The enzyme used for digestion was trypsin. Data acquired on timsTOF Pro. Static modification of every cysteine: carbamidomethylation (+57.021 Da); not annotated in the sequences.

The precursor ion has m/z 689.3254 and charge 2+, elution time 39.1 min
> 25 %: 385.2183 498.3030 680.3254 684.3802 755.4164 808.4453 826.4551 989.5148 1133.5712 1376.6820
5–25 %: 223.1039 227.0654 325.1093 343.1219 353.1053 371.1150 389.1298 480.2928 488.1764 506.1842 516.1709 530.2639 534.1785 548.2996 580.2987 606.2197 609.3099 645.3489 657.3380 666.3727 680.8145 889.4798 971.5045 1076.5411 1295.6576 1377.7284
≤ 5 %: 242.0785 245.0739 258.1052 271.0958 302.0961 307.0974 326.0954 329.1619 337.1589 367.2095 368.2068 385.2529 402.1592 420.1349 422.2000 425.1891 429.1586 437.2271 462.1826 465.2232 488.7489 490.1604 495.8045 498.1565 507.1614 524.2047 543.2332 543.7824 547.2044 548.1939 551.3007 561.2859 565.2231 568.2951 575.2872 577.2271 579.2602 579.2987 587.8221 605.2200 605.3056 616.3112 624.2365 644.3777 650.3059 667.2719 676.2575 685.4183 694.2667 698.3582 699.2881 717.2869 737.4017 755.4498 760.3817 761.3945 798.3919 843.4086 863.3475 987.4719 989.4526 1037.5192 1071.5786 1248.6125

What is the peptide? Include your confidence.
EDGSYAAWIHTK 99%

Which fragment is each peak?
* 826.4551 = y7
* 755.4164 = y6
* 684.3802 = y5
* 680.3254 = parent-H2O(2+)
* 385.2183 = y3
* 989.5148 = y8
* 1133.5712 = y10
* 498.3030 = y4
* 808.4453 = y7-H2O
* 371.1150 = b4-H2O
* 1076.5411 = y9
* 666.3727 = y5-H2O
* 971.5045 = y8-H2O
* 389.1298 = b4
* 680.8145 = parent-NH3(2+)
* 534.1785 = b5-H2O
* 227.0654 = b2-H2O
* 530.2639 = y9-NH3(2+)
* 480.2928 = y4-H2O
* 676.2575 = b7-H2O
* 302.0961 = b3
* 605.2200 = b6-H2O
* 437.2271 = int(WIH)
* 367.2095 = y3-H2O
* 694.2667 = b7
* 737.4017 = y6-H2O
* 329.1619 = int(AAW)
* 245.0739 = b2

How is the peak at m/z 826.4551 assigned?
m/z 826.4551: y7, the last 7 residues (AAWIHTK), charge 1+.

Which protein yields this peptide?
Complement C3 (LOC110517348, A0A8C7PBV1, Oncorhynchus mykiss), residues 1064 to 1075 (shared; other genes: 2).

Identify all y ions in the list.
y3, y4, y5, y6, y7, y8, y9 and y10.

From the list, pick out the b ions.
b2, b3, b4 and b7.